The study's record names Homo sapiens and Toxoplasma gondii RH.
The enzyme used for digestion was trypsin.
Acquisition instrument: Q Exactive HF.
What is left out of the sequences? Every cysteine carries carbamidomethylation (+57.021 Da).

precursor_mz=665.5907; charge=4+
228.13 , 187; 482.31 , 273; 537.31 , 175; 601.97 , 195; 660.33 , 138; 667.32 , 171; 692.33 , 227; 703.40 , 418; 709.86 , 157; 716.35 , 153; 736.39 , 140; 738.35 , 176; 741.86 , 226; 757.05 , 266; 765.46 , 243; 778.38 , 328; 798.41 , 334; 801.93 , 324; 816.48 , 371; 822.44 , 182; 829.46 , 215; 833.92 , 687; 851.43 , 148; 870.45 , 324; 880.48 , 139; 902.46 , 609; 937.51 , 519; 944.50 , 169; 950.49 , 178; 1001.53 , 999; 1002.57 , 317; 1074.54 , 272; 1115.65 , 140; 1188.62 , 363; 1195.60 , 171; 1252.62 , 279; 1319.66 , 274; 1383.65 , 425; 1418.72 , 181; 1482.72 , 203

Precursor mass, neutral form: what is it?
It is 2658.334 Da, since (m/z − 1.00728) × 4 gives that value.

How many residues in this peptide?
Residues: 25.

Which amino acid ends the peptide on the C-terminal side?
R (arginine).

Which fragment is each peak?
833.92 y16(2+) | 902.46 y17(2+) | 937.51 y9-CH4SO | 1383.65 y13 | 1188.62 y12-CH4SO | 798.41 y15(2+) | 778.38 y22(3+) | 801.93 y16-CH4SO(2+) | 870.45 y17-CH4SO(2+) | 1252.62 y12 | 1319.66 y13-CH4SO | 482.31 y4 | 765.46 y7-CH4SO | 692.33 y13(2+) | 741.86 y14(2+) | 829.46 y7 | 1482.72 y14 | 601.97 y17(3+) | 228.13 b2 | 1418.72 y14-CH4SO | 950.49 y18-NH3(2+) | 1195.60 y11 | 944.50 y8 | 709.86 y14-CH4SO(2+) | 716.35 y20(3+) | 660.33 y13-CH4SO(2+)

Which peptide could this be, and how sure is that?
LNVSVDDIHALVMGGHGDTM(+15.99)VPLPR 99%

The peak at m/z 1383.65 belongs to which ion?
That's y13 at m/z 1383.65, in other words the last 13 residues (MGGHGDTMVPLPR), charge 1+.